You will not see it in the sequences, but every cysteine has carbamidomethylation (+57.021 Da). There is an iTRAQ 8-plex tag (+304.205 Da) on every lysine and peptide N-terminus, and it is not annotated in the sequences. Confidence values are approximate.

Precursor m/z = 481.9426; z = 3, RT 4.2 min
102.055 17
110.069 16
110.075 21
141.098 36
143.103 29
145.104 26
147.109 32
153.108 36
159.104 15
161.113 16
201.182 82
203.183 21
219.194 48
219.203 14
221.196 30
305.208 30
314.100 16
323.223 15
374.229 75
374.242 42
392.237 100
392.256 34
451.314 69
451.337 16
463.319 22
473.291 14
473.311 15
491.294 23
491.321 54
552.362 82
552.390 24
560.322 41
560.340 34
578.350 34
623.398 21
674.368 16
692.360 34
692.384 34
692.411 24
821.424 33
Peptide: SVSNEATK
Probability correct: 0.99
Mods: only the fixed ones | Precursor error: -9.0 ppm | Explained intensity: 32% | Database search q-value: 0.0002 | Residues the ladder does not order: V2-N4
Matched peaks: b1 at 392.237; y2 at 552.362; y1 at 451.314; b4 at 692.384; b5 at 821.424; whole tag at 305.208; a2 at 463.319; y3 at 623.398; immonium E at 102.055; b4-H2O at 674.368

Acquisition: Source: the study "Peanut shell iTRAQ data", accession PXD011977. The material is from Arachis hypogaea. Conditions of this sample: run type: fraction series; material: shell; extract: high-pH reversed-phase peptide fraction; itraq channels: mixed treatment conditions. The protein sample was treated with trypsin for digestion. The spectra were recorded on TripleTOF 5600.